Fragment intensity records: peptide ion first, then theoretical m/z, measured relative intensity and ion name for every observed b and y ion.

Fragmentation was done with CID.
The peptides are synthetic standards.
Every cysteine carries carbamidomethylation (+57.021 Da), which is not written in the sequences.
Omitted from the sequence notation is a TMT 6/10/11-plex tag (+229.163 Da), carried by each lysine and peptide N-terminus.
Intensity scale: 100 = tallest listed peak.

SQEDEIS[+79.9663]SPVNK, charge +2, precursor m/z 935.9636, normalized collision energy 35
Peak: 317.202 / 2 "b1"
Peak: 376.276 / 26 "y1"
Peak: 445.261 / 10 "b2"
Peak: 470.739 / 5 "y6²⁺"
Peak: 490.319 / 15 "y2"
Peak: 574.303 / 20 "b3"
Peak: 589.387 / 13 "y3"
Peak: 591.802 / 5 "y8²⁺"
Peak: 649.316 / 5 "y9²⁺"
Peak: 686.440 / 49 "y4"
Peak: 689.330 / 82 "b4"
Peak: 773.472 / 100 "y5"
Peak: 777.866 / 9 "y11²⁺"
Peak: 818.373 / 41 "b5"
Peak: 1053.554 / 4 "y7"
Peak: 1098.455 / 2 "b7"
Peak: 1182.597 / 10 "y8"
Peak: 1185.487 / 1 "b8"
Peak: 1297.624 / 9 "y9"
Peak: 1381.609 / 4 "b10"
Peak: 1495.651 / 10 "b11"
Peak: 1554.725 / 1 "y11"

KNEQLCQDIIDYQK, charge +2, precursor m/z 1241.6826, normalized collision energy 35
Peak: 376.276 / 10 "y1"
Peak: 504.334 / 9 "y2"
Peak: 587.428 / 12 "b1"
Peak: 667.398 / 100 "y3"
Peak: 680.376 / 2 "b7²⁺"
Peak: 701.471 / 11 "b2"
Peak: 737.890 / 19 "b8²⁺"
Peak: 782.425 / 29 "y4"
Peak: 794.432 / 6 "b9²⁺"
Peak: 830.514 / 17 "b3"
Peak: 850.974 / 5 "b10²⁺"
Peak: 895.509 / 17 "y5"
Peak: 908.487 / 20 "b11²⁺"
Peak: 958.572 / 21 "b4"
Peak: 990.019 / 3 "b12²⁺"
Peak: 1008.593 / 58 "y6"
Peak: 1054.048 / 5 "b13²⁺"
Peak: 1071.656 / 20 "b5"
Peak: 1123.620 / 11 "y7"
Peak: 1251.678 / 2 "y8"
Peak: 1359.745 / 9 "b7"
Peak: 1411.709 / 16 "y9"
Peak: 1474.772 / 73 "b8"
Peak: 1524.793 / 9 "y10"
Peak: 1587.856 / 18 "b9"
Peak: 1652.852 / 7 "y11"
Peak: 1700.941 / 19 "b10"
Peak: 1781.894 / 3 "y12"
Peak: 1815.968 / 77 "b11"
Peak: 1895.937 / 10 "y13"
Peak: 1979.031 / 7 "b12"

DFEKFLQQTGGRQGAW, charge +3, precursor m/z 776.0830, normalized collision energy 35
Peak: 345.197 / 23 "b1"
Peak: 461.214 / 3 "y4"
Peak: 489.787 / 28 "b4²⁺"
Peak: 492.266 / 6 "b2"
Peak: 563.321 / 72 "b5²⁺"
Peak: 617.315 / 6 "y5"
Peak: 619.863 / 100 "b6²⁺"
Peak: 621.308 / 29 "b3"
Peak: 674.337 / 8 "y6"
Peak: 674.841 / 11 "y12²⁺"
Peak: 683.892 / 75 "b7²⁺"
Peak: 731.358 / 35 "y7"
Peak: 747.922 / 82 "b8²⁺"
Peak: 798.445 / 12 "b9²⁺"
Peak: 826.956 / 11 "b10²⁺"
Peak: 832.406 / 42 "y8"
Peak: 853.470 / 46 "y13²⁺"
Peak: 855.467 / 12 "b11²⁺"
Peak: 917.992 / 12 "y14²⁺"
Peak: 933.517 / 12 "b12²⁺"
Peak: 960.465 / 37 "y9"
Peak: 978.566 / 3 "b4"
Peak: 991.526 / 80 "y15²⁺"
Peak: 997.547 / 3 "b13²⁺"
Peak: 1026.057 / 9 "b14²⁺"
Peak: 1061.576 / 18 "b15²⁺"
Peak: 1088.523 / 35 "y10"
Peak: 1125.635 / 6 "b5"
Peak: 1201.607 / 12 "y11"
Peak: 1238.719 / 8 "b6"
Peak: 1348.676 / 9 "y12"
Peak: 1366.777 / 5 "b7"

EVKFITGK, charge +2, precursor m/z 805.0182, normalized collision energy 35
Peak: 359.213 / 21 "b1"
Peak: 376.276 / 23 "y1"
Peak: 433.297 / 26 "y2"
Peak: 458.281 / 11 "b2"
Peak: 481.807 / 6 "b4²⁺"
Peak: 534.345 / 44 "y3"
Peak: 538.349 / 5 "b5²⁺"
Peak: 576.381 / 19 "y6²⁺"
Peak: 588.873 / 5 "b6²⁺"
Peak: 617.384 / 4 "b7²⁺"
Peak: 625.915 / 100 "y7²⁺"
Peak: 647.429 / 30 "y4"
Peak: 794.497 / 29 "y5"
Peak: 815.539 / 26 "b3"
Peak: 962.608 / 30 "b4"
Peak: 1075.692 / 35 "b5"
Peak: 1151.755 / 22 "y6"
Peak: 1176.739 / 19 "b6"
Peak: 1233.761 / 10 "b7"
Peak: 1250.824 / 24 "y7"

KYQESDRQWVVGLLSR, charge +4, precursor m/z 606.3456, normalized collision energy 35
Peak: 294.218 / 8 "b1²⁺"
Peak: 375.235 / 12 "y3"
Peak: 439.779 / 19 "b3²⁺"
Peak: 455.922 / 58 "b7³⁺"
Peak: 488.319 / 8 "y4"
Peak: 498.609 / 15 "b8³⁺"
Peak: 504.300 / 27 "b4²⁺"
Peak: 545.341 / 58 "y5"
Peak: 547.816 / 15 "b5²⁺"
Peak: 560.635 / 35 "b9³⁺"
Peak: 587.428 / 12 "b1"
Peak: 593.658 / 27 "b10³⁺"
Peak: 626.681 / 15 "b11³⁺"
Peak: 644.409 / 58 "y6"
Peak: 645.688 / 100 "b12³⁺"
Peak: 708.391 / 38 "y12²⁺"
Peak: 743.477 / 23 "y7"
Peak: 747.409 / 4 "b8²⁺"
Peak: 750.491 / 58 "b2"
Peak: 772.913 / 15 "y13²⁺"
Peak: 836.942 / 8 "y14²⁺"
Peak: 840.449 / 12 "b9²⁺"
Peak: 889.983 / 8 "b10²⁺"
Peak: 918.474 / 19 "y15²⁺"
Peak: 929.557 / 15 "y8"
Peak: 939.517 / 4 "b11²⁺"
Peak: 968.028 / 15 "b12²⁺"
Peak: 1024.570 / 23 "b13²⁺"
Peak: 1057.615 / 15 "y9"

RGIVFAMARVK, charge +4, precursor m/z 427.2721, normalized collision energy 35
Peak: 193.639 / 6 "b1²⁺"
Peak: 211.153 / 5 "y3³⁺"
Peak: 222.150 / 6 "b2²⁺"
Peak: 234.832 / 6 "y4³⁺"
Peak: 278.692 / 5 "b3²⁺"
Peak: 316.226 / 1 "y3²⁺"
Peak: 328.226 / 9 "b4²⁺"
Peak: 351.745 / 12 "y4²⁺"
Peak: 376.276 / 50 "y1"
Peak: 384.237 / 5 "y8³⁺"
Peak: 386.271 / 5 "b1"
Peak: 401.760 / 25 "b5²⁺"
Peak: 411.248 / 76 "b9³⁺"
Peak: 417.265 / 54 "y5²⁺"
Peak: 437.279 / 34 "b6²⁺"
Peak: 444.271 / 2 "b10³⁺"
Peak: 452.784 / 49 "y6²⁺"
Peak: 475.344 / 29 "y2"
Peak: 502.799 / 27 "b7²⁺"
Peak: 526.318 / 100 "y7²⁺"
Peak: 538.318 / 27 "b8²⁺"
Peak: 556.377 / 2 "b3"
Peak: 575.852 / 25 "y8²⁺"
Peak: 632.394 / 10 "y9²⁺"
Peak: 655.445 / 2 "b4"
Peak: 660.905 / 12 "y10²⁺"
Peak: 802.514 / 1 "b5"
Peak: 873.551 / 2 "b6"

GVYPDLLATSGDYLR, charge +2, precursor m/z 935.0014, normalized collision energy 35
Peak: 287.192 / 12 "b1"
Peak: 288.203 / 1 "y2"
Peak: 386.260 / 34 "b2"
Peak: 451.266 / 46 "y3"
Peak: 549.323 / 52 "b3"
Peak: 566.293 / 2 "y4"
Peak: 623.315 / 3 "y5"
Peak: 646.376 / 1 "b4"
Peak: 710.347 / 6 "y6"
Peak: 742.375 / 2 "y13²⁺"
Peak: 761.403 / 100 "b5"
Peak: 811.394 / 11 "y7"
Peak: 874.487 / 23 "b6"
Peak: 882.432 / 19 "y8"
Peak: 987.571 / 25 "b7"
Peak: 995.516 / 12 "y9"
Peak: 1058.608 / 17 "b8"
Peak: 1108.600 / 94 "y10"
Peak: 1159.656 / 5 "b9"
Peak: 1223.627 / 5 "y11"
Peak: 1246.688 / 2 "b10"
Peak: 1303.710 / 4 "b11"
Peak: 1320.679 / 78 "y12"
Peak: 1418.736 / 34 "b12"
Peak: 1483.743 / 28 "y13"
Peak: 1581.800 / 3 "b13"
Peak: 1582.811 / 5 "y14"
Peak: 1694.884 / 7 "b14"